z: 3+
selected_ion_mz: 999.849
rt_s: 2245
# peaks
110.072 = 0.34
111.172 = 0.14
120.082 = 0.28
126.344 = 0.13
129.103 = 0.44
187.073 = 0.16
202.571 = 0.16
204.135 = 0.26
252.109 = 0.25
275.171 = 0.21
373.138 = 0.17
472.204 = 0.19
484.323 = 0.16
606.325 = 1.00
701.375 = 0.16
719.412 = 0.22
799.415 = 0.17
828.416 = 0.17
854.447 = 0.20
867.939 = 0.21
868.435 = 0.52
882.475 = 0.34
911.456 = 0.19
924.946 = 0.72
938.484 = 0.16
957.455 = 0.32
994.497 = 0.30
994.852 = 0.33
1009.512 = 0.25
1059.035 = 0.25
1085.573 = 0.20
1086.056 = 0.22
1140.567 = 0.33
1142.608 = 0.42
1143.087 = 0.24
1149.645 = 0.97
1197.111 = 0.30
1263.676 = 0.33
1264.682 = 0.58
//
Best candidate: GEADVDKLEWGALNVHNPAVYLPSFAGK 90%
Monoisotopic mass: 2996.5032 Da; Backbone bonds with an ion: 12 of 27; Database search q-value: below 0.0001; Observed mass: 2996.525 Da; Order not shown by the fragments: G1-E2, A3-D4, D6-L8, W10-H16, P18-V20, P23-F25, G27-K28
Interpreted peaks: y2 +GK at 204.135 | y3 +A at 275.171 | y6 +PSF at 606.325 | y7 +L at 719.412 | y8 +Y at 882.475 | y11 +PAV at 1149.645 | y12 +N at 1263.676 | y20^2 at 1085.573 | b2 +GE at 187.073 | b4 +AD at 373.138 | b5 +V at 472.204 | b8 +DKL at 828.416 | b9 +E at 957.455 | b16^2 at 867.939 | b17^2 +N at 924.946 | y1-18 at 129.103 | int(HN) at 252.109 | imm(H) at 110.072 | imm(F) at 120.082

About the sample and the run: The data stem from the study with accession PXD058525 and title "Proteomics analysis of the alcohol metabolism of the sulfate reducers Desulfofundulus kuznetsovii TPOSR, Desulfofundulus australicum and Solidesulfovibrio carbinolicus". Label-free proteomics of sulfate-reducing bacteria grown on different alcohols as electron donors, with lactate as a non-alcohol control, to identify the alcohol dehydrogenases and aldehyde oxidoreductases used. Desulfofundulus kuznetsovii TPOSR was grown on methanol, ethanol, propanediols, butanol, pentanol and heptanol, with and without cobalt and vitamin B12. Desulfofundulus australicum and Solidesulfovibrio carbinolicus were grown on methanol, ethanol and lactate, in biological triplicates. Proteolysis was carried out with trypsin. For these measurements the instrument was Orbitrap Exploris 480 and fragmentation was done by HCD.